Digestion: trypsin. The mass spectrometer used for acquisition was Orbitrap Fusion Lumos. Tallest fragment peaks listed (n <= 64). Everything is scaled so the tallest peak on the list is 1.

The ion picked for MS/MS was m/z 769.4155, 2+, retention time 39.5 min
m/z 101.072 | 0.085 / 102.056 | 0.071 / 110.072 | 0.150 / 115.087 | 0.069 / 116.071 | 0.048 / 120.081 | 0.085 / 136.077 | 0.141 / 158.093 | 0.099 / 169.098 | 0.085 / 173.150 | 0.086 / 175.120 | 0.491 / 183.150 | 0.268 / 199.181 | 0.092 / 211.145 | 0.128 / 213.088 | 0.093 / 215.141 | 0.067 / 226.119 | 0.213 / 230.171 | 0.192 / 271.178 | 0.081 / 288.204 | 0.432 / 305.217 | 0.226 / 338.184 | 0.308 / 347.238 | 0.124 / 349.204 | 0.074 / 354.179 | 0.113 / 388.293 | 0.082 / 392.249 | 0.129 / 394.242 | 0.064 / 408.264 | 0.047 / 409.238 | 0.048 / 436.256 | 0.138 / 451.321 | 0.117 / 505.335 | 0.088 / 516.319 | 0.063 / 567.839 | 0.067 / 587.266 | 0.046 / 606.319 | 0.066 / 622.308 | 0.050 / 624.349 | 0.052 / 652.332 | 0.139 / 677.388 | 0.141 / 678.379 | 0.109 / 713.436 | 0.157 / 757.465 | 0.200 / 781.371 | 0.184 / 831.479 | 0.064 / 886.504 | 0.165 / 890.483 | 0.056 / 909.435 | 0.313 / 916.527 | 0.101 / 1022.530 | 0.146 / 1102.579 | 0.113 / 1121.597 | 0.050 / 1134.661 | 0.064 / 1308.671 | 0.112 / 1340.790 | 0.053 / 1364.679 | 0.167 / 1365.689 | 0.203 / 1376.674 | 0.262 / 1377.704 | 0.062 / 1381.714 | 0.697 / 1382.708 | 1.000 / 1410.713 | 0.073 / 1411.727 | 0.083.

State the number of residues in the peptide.
Number of residues: 10.

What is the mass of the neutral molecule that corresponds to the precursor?
In daltons, 1536.816, from (m/z − 1.00728) × 2.

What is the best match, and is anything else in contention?
(+304.21)-MSEEQLVELR
Confidence in the match: 99%
Close rivals: none

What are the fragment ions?
175.120 (y1); 288.204 (y2); 909.435 (b5); 305.217 (intact tag); 757.465 (y6); 781.371 (b4); 886.504 (y7); 1022.530 (b6); 652.332 (b3); 436.256 (b1); 1102.579 (y9); 158.093 (y1-17); 101.072 (immonium Q); 271.178 (y2-17); 102.056 (immonium E); 516.319 (y4); 1121.597 (b7); 408.264 (a1)

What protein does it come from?
Spermatogenesis-associated serine-rich protein 2 (Spats2, Q8K1N4), residues 323 to 332.

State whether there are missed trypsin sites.
No missed sites.

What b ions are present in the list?
b1, b3, b4, b5, b6 and b7.

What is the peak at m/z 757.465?
Identity of m/z 757.465: y6 - the last 6 residues (QLVELR), charge 1+.